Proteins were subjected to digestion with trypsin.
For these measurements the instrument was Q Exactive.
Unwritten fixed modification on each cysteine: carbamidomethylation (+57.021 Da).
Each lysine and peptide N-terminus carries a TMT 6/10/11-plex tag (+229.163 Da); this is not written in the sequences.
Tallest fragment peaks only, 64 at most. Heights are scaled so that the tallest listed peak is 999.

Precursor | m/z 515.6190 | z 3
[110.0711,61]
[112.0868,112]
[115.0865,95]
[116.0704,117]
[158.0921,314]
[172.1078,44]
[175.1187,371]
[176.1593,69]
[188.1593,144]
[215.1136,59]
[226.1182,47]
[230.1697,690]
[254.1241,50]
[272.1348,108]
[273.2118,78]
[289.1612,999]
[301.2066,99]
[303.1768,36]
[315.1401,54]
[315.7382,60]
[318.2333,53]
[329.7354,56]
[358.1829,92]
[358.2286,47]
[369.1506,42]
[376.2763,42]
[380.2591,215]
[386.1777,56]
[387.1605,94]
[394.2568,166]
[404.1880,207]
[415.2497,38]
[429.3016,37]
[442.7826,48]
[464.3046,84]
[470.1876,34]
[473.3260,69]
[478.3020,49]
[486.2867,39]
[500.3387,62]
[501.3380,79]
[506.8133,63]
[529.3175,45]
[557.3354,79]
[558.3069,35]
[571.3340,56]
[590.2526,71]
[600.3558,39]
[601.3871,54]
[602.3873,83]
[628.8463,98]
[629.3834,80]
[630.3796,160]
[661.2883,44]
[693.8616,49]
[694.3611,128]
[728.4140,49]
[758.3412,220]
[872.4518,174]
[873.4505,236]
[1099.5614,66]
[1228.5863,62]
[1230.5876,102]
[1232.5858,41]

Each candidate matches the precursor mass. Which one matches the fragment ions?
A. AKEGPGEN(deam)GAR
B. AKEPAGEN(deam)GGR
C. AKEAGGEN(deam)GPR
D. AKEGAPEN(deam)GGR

Answer: B
b and y ions with a match: 6 for A, 14 for B, 5 for C and 10 for D.

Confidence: 99%
Peak annotations: 112.09 -> imm(R-NH3), 158.09 -> y1-NH3, 175.12 -> y1, 215.11 -> y2-NH3, 226.12 -> internal PAG, 230.17 -> cleaved tag, 272.13 -> y3-NH3, 273.21 -> a1, 289.16 -> y3, 301.21 -> b1, 329.74 -> b2^2, 386.18 -> y4-H2O, 387.16 -> y4-NH3, 394.26 -> b3^2, 404.19 -> y4, 442.78 -> b4^2, 470.19 -> internal PAGEN(deam), 478.30 -> b5^2, 506.81 -> b6^2, 571.33 -> b7^2, 590.25 -> y6, 628.85 -> b8^2, 661.29 -> y7, 758.34 -> y8